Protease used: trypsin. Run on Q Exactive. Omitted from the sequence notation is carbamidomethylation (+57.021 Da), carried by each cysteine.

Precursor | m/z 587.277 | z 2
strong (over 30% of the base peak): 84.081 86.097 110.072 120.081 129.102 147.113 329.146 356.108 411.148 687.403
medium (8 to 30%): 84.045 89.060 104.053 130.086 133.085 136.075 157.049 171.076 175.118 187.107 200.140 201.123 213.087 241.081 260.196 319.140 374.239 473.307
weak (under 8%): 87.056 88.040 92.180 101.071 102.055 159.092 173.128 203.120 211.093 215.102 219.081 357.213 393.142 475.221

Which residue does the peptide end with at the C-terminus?
K, that is, lysine.

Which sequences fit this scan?
(-17.03)-QEDMVDVNLK - firm, 99%

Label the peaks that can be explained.
| m/z | ion |
|---|---|
| 84.045 | a1 |
| 84.081 | imm K-NH3 |
| 86.097 | imm L/I |
| 87.056 | imm N |
| 88.040 | imm D |
| 101.071 | imm Q |
| 102.055 | imm E |
| 104.053 | imm M |
| 129.102 | y1-H2O |
| 130.086 | y1-NH3 |
| 147.113 | y1 |
| 187.107 | int VD-CO |
| 213.087 | a2 |
| 215.102 | int VD |
| 241.081 | b2 |
| 260.196 | y2 |
| 329.146 | int DVN |
| 356.108 | b3 |
| 357.213 | y3-NH3 |
| 374.239 | y3 |
| 473.307 | y4 |
| 687.403 | y6 |

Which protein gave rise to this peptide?
Ras-related protein RABH1b (RABH1B, O80501), residues 181 to 190 (other genes whose proteins hold it: 1).